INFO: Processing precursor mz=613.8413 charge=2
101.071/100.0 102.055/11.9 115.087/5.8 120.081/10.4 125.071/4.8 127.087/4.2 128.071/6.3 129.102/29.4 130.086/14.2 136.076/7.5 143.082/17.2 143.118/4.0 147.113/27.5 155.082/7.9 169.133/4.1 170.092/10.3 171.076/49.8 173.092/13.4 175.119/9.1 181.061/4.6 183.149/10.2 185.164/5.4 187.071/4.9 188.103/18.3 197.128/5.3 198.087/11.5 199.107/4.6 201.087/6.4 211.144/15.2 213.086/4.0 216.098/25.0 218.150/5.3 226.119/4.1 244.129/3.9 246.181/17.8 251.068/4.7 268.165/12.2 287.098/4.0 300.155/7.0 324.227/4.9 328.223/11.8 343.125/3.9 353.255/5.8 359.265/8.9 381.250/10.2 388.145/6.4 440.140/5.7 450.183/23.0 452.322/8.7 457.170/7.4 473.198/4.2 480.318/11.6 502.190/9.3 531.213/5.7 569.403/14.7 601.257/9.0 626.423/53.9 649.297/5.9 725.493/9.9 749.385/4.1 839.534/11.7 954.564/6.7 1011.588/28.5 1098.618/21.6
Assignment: (cam)-ASGDNVGPLLVK [probable]
Modified residues: carbamidomethylation on the N-terminus
Molecular formula: C53H91N15O18
Monoisotopic mass: 1225.6667 Da
Precursor mass error: +1.1 ppm
Explained intensity: 61%
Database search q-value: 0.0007
Protein: Iron-binding zinc finger CDGSH type domain-containing protein (D9Q98_003208, A0A9D4TSB6)
Species: Chlorella vulgaris
Measured neutral mass: 1225.668 Da
Order not shown by the fragments: P8-L9
Peak identities:
101.071/100.0 [a1+] 102.055/11.9 [unassigned] 115.087/5.8 [unassigned] 120.081/10.4 [unassigned] 125.071/4.8 [unassigned] 127.087/4.2 [int(GP-CO)] 128.071/6.3 [unassigned] 129.102/29.4 [y1-H2O+] 130.086/14.2 [y1-NH3+] 136.076/7.5 [unassigned] 143.082/17.2 [unassigned] 143.118/4.0 [unassigned] 147.113/27.5 [y1+] 155.082/7.9 [int(GP)] 169.133/4.1 [unassigned] 170.092/10.3 [unassigned] 171.076/49.8 [unassigned] 173.092/13.4 [unassigned] 175.119/9.1 [unassigned] 181.061/4.6 [unassigned] 183.149/10.2 [int(PL-CO)] 185.164/5.4 [unassigned] 187.071/4.9 [unassigned] 188.103/18.3 [a2+] 197.128/5.3 [unassigned] 198.087/11.5 [b2-H2O+] 199.107/4.6 [unassigned] 201.087/6.4 [unassigned] 211.144/15.2 [int(PL)] 213.086/4.0 [unassigned] 216.098/25.0 [b2+] 218.150/5.3 [unassigned] 226.119/4.1 [unassigned] 244.129/3.9 [unassigned] 246.181/17.8 [y2+] 251.068/4.7 [unassigned] 268.165/12.2 [int(GPL)] 287.098/4.0 [int(GDN)] 300.155/7.0 [unassigned] 324.227/4.9 [int(PLL)] 328.223/11.8 [unassigned] 343.125/3.9 [unassigned] 353.255/5.8 [unassigned] 359.265/8.9 [y3+] 381.250/10.2 [int(GPLL)] 388.145/6.4 [b4+] 440.140/5.7 [unassigned] 450.183/23.0 [unassigned] 452.322/8.7 [unassigned] 457.170/7.4 [unassigned] 473.198/4.2 [unassigned] 480.318/11.6 [unassigned] 502.190/9.3 [b5+] 531.213/5.7 [unassigned] 569.403/14.7 [y5+] 601.257/9.0 [b6+] 626.423/53.9 [y6+] 649.297/5.9 [unassigned] 725.493/9.9 [y7+] 749.385/4.1 [unassigned] 839.534/11.7 [y8+] 954.564/6.7 [y9+] 1011.588/28.5 [y10+] 1098.618/21.6 [y11+]

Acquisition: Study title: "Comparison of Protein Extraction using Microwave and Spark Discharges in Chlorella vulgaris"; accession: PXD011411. The sample was taken from Chlorella vulgaris. Sample conditions: material: whole cells; treatment: spark discharge; extract: pellet; time: directly processed. Proteolytic enzyme: trypsin. Mass spectrometer: Q Exactive. Fragmentation method: HCD.